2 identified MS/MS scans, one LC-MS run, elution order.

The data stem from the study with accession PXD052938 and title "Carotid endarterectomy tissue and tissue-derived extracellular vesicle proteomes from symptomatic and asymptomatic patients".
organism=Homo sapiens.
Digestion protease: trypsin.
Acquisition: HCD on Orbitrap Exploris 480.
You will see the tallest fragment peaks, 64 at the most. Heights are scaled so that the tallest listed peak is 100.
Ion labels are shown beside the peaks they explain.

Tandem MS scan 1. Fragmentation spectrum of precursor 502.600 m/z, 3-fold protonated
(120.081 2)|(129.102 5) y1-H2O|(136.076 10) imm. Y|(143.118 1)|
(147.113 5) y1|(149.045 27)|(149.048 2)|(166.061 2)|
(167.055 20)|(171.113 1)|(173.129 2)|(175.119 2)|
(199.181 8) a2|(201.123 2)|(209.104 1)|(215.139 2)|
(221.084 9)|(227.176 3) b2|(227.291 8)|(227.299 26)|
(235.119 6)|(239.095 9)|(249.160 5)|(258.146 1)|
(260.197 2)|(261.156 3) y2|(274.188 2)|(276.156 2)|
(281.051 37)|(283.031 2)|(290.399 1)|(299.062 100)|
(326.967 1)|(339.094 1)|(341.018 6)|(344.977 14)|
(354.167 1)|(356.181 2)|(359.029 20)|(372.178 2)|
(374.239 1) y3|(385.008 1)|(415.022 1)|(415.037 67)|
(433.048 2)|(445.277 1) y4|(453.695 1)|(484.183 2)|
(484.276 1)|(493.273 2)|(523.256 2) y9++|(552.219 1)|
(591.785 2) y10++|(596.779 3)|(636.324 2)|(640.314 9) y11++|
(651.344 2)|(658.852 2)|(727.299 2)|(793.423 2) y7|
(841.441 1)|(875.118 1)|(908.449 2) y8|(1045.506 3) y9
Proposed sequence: IIPHHN(deam)YNAAINK [probable, 85%]; anything else [outside chance, 15%]
Explained intensity: 12%
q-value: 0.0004
Precursor neutral mass: 1504.778 Da

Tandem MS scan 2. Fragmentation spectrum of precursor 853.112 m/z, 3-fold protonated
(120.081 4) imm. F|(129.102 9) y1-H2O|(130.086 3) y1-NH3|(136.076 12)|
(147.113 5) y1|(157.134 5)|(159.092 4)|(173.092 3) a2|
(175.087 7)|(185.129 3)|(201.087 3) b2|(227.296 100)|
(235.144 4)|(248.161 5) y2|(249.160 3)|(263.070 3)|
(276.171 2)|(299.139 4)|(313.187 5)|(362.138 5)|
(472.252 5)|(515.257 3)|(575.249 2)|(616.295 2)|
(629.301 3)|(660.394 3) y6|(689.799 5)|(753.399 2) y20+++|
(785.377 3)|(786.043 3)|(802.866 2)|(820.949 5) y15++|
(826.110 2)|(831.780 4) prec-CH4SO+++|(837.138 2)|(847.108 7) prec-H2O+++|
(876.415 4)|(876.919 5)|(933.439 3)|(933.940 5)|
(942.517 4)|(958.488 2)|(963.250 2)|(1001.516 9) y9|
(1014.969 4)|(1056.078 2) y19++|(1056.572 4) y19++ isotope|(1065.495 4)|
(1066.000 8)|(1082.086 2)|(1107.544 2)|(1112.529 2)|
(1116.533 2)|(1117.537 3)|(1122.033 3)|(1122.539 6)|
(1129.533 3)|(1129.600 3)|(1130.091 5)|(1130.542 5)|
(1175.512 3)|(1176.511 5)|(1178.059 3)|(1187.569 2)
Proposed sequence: EAVM(ox)DINKPGPLFKPEN(deam)GLLETK [probable, 85%]; anything else [outside chance, 15%]
Explained intensity: 19%
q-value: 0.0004
Precursor neutral mass: 2556.314 Da